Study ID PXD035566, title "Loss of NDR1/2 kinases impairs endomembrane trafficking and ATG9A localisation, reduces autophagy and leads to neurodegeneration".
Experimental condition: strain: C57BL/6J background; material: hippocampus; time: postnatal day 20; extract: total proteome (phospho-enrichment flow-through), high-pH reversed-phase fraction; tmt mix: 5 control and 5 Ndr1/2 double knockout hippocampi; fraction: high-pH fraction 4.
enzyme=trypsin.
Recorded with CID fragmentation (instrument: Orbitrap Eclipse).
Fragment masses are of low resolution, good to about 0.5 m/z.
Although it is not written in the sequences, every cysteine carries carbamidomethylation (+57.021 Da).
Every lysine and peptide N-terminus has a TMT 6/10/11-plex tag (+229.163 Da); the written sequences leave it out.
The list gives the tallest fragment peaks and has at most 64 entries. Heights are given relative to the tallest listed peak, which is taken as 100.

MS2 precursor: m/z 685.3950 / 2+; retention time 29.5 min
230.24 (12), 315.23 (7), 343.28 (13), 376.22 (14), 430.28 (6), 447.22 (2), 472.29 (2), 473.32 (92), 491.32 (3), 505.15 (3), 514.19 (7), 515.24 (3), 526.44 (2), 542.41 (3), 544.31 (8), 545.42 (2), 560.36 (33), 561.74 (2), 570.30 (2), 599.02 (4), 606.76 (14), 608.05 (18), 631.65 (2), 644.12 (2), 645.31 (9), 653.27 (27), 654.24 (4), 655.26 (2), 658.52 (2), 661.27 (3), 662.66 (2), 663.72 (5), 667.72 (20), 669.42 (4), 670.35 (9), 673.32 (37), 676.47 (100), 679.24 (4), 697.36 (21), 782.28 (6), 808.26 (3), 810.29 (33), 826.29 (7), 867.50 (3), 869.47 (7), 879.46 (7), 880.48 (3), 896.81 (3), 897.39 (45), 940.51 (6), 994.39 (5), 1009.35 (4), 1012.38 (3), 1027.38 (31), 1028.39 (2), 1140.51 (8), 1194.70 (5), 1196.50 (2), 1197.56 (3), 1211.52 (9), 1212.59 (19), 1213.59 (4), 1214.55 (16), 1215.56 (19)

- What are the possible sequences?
  ISNEHSPK - firm

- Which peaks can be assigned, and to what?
  676.47 -> p-H2O++, 473.32 -> y2+, 897.39 -> b6+, 673.32 -> b4+, 560.36 -> y3+, 810.29 -> b5+, 1027.38 -> y7+, 697.36 -> y4+, 376.22 -> y1+, 343.28 -> b1+, 645.31 -> a4+, 544.31 -> b3+, 879.46 -> b6-H2O+, 869.47 -> a6+, 514.19 -> y7++, 315.23 -> a1+, 940.51 -> y6+, 430.28 -> b2+, 994.39 -> b7+, 545.42 -> b3+ isotope, 1028.39 -> y7+ isotope

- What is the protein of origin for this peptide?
  Disks large-associated protein 1 (Dlgap1, Q9D415), residues 398 to 405.

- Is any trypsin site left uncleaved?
  No, none.

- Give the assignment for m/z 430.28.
  The identity of the m/z 430.28 peak is b2+: the first 2 residues (IS), charge 1+.